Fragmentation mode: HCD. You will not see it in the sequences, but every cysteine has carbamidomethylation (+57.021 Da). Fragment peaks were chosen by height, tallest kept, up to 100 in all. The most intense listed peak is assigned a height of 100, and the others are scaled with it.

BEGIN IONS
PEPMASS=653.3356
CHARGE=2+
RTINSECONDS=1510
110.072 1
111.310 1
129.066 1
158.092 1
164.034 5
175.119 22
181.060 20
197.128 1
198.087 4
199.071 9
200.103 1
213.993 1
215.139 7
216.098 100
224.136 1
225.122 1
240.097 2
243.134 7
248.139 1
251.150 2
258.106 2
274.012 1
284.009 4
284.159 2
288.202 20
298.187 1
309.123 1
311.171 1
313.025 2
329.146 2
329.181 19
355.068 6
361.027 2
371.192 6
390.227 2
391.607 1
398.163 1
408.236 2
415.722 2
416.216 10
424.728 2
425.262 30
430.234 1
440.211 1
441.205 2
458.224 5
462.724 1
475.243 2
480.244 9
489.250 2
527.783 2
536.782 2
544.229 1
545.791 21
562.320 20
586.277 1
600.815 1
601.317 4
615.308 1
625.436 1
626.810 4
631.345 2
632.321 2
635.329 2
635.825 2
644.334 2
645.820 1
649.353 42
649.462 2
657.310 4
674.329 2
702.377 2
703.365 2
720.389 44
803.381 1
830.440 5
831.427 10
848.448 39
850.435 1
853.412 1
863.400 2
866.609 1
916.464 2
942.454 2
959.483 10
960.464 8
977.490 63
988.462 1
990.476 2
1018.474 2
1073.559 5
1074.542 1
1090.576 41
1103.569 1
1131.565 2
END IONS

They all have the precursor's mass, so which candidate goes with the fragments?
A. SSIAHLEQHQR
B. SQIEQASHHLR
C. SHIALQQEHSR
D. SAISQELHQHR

SQIEQASHHLR (B). Per candidate, the matched b and y ions number 2 for A, 18 for B, 2 for C and 2 for D.

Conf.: confident
Peak identities: 175.119 = y1 | 288.202 = y2 | 425.262 = y3 | 562.320 = y4 | 649.353 = y5 | 720.389 = y6 | 848.448 = y7 | 424.728 = y7(2+) | 977.490 = y8 | 489.250 = y8(2+) | 1090.576 = y9 | 545.791 = y9(2+) | 216.098 = b2 | 329.181 = b3 | 458.224 = b4 | 586.277 = b5 | 441.205 = b8(2+) | 1018.474 = b9 | 158.092 = y1-NH3 | 408.236 = y3-NH3 | 631.345 = y5-H2O | 632.321 = y5-NH3 | 702.377 = y6-H2O | 703.365 = y6-NH3 | 830.440 = y7-H2O | 831.427 = y7-NH3 | 415.722 = y7-H2O(2+) | 416.216 = y7-NH3(2+) | 959.483 = y8-H2O | 960.464 = y8-NH3 | 480.244 = y8-H2O(2+) | 536.782 = y9-H2O(2+) | 600.815 = y10-H2O(2+) | 198.087 = b2-H2O | 199.071 = b2-NH3 | 311.171 = b3-H2O | 440.211 = b4-H2O | 863.400 = b8-H2O | 990.476 = a9 | 644.334 = prec-H2O(2+) | 200.103 = int(QA) | 215.139 = int(IE-CO) | 225.122 = int(IE-H2O) | 240.097 = int(EQ-H2O) | 243.134 = int(IE) | 251.150 = int(HL) | 258.106 = int(EQ) | 329.146 = int(EQA) | 371.192 = int(QIE) | 475.243 = int(SHHL) | 110.072 = imm. H